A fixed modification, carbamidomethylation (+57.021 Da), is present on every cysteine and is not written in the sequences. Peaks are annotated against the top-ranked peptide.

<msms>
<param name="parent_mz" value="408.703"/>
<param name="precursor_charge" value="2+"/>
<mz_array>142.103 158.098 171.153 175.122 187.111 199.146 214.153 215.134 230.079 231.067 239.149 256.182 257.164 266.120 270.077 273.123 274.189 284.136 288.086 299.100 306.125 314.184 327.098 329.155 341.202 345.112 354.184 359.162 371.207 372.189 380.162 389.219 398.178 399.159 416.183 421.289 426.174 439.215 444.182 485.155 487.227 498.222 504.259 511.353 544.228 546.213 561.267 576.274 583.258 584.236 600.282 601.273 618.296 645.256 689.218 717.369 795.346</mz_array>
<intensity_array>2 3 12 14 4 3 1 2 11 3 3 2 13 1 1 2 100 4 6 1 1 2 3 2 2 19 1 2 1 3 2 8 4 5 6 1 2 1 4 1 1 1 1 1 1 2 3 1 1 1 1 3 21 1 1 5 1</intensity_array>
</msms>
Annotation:
175.122: y1
274.189: y2
389.219: y3
504.259: y4
561.267: y5
618.296: y6
717.369: y7
199.146: b2
158.098: y1-NH3
256.182: y2-H2O
257.164: y2-NH3
371.207: y3-H2O
372.189: y3-NH3
487.227: y4-NH3
544.228: y5-NH3
600.282: y6-H2O
601.273: y6-NH3
171.153: a2
230.079: int GGD
231.067: int DD
288.086: int GDD
329.155: int VGGD
345.112: int GGDD
Best candidate: VVGGDDVR (very strong, 99%)
Calculated monoisotopic mass: 815.4137 Da
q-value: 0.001
Precursor neutral mass: 815.391 Da

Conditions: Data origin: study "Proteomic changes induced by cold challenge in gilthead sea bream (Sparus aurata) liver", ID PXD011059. Sample origin: Sparus aurata. Recorded for this sample: material: liver (pool of three fish); time: t0 (start, 18 °C); medium: experimental feed formulation; setting: recirculating aquaculture system tanks; extract: urea/thiourea/CHAPS protein extract, filter-aided tryptic digest. Enzyme: trypsin. Which instrument? Q-Tof Ultima.